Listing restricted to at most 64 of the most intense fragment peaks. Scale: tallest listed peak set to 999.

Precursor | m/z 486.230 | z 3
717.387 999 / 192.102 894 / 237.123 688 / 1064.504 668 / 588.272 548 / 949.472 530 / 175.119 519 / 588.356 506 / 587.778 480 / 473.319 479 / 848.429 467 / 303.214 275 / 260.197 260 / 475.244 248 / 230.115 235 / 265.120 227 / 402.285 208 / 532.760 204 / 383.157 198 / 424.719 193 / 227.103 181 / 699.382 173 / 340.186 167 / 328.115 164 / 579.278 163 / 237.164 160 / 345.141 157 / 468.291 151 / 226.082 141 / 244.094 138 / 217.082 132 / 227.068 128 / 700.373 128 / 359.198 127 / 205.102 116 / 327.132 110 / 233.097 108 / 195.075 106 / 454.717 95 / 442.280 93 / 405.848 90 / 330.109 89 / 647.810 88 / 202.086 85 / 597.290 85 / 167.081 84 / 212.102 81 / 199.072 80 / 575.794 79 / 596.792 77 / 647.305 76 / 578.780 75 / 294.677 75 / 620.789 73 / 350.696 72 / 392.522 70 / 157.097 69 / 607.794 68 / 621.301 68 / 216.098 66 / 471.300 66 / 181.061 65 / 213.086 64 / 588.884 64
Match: YTQDTMEDAVKR - 0.99
Molecular formula: C60H97N17O23S
Calculated mass: 1455.6664 Da
Cleavages seen: 11 of 11
Protein's organism: Mus musculus
Peak annotations:
y1: 175.12
internal DT-H2O: 199.07
internal TM-CO: 205.10
internal TQ-H2O: 212.10
internal QD-CO: 216.10
internal DT: 217.08
internal TQ: 230.12
internal TM: 233.10
a2: 237.12
y4++: 237.16
internal QD: 244.09
b2: 265.12
y5++: 294.68
y2: 303.21
internal TQD-H2O: 327.13
internal TQD: 345.14
y6++: 359.20
y3: 402.29
y7++: 424.72
y4: 473.32
y8++: 475.24
y9++: 532.76
y10-H2O++: 587.78
y10-NH3++: 588.27
y5: 588.36
y10++: 596.79
y10++ isotope: 597.29
y11++: 647.31
y11++ isotope: 647.81
y6-H2O: 699.38
y6-NH3: 700.37
y6: 717.39
y7: 848.43
y8: 949.47
y9: 1064.50

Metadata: Derived from Mus musculus. Cleaved with trypsin. Recorded with HCD fragmentation (instrument: Orbitrap Exploris 480).